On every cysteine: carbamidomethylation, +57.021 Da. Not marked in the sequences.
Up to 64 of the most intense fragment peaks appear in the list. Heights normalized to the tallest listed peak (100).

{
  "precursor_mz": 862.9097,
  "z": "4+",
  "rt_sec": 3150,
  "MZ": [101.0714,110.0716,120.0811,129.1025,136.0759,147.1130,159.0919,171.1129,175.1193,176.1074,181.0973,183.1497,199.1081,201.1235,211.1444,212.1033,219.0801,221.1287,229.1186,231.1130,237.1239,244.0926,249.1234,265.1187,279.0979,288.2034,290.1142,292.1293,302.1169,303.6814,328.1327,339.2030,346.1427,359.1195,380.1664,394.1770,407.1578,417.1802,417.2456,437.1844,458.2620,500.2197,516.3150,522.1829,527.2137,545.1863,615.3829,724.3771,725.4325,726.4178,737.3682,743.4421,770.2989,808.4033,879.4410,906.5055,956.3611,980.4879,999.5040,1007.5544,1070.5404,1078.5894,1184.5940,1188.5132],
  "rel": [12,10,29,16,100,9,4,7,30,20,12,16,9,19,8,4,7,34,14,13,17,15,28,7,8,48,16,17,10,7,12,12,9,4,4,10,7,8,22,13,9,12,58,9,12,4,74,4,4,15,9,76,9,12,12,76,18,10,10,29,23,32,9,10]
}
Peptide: FTYDQDGEPIQTFHFQAPTM[Oxidation]ATYQVVELR
Posterior probability: 0.90
Mods: oxidation on M20
Chemical formula: C156H226N38O49S
Monoisotopic mass: 3447.6082 Da
Explained intensity: 81%
Bonds covered: 13 of 28
Marked peaks: 136.08 (Y immonium), 743.44 (y6+), 906.51 (y7+), 615.38 (y5+), 516.32 (y4+), 288.20 (y2+), 221.13 (a2+), 1078.59 (y9+), 175.12 (y1+), 120.08 (F immonium), 1007.55 (y8+), 249.12 (b2+), 417.25 (y3+), 201.12 (int. VE-CO), 956.36 (b8+), 292.13 (int. YQ), 237.12 (int. TY-CO), 183.15 (int. PI-CO), 726.42 (y6-NH3+), 244.09 (int. DQ), 229.12 (int. VE), 231.11 (b2-H2O+), 181.10 (int. PT-H2O), 527.21 (b4+), 339.20 (int. PIQ), 101.07 (Q immonium), 328.13 (int. PTM[Oxidation]-H2O), 110.07 (H immonium), 394.18 (b3-H2O+), 346.14 (int. PTM[Oxidation]), 770.30 (b6+), 522.18 (int. YDQD), 199.11 (int. PT), 417.18 (int. APTM[Oxidation]), 279.10 (int. YD), 211.14 (int. PI), 219.08 (int. M[Oxidation]A), 407.16 (int. YDQ), 265.12 (int. TY), 171.11 (int. PT-CO), 725.43 (y6-H2O+), 359.12 (int. DQD), 724.38 (int. PIQTFH)

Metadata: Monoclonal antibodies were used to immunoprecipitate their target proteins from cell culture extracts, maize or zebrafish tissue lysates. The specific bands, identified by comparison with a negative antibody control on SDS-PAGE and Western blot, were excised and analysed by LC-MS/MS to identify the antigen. Proteins were proteolysed with trypsin. Fragmentation method: HCD.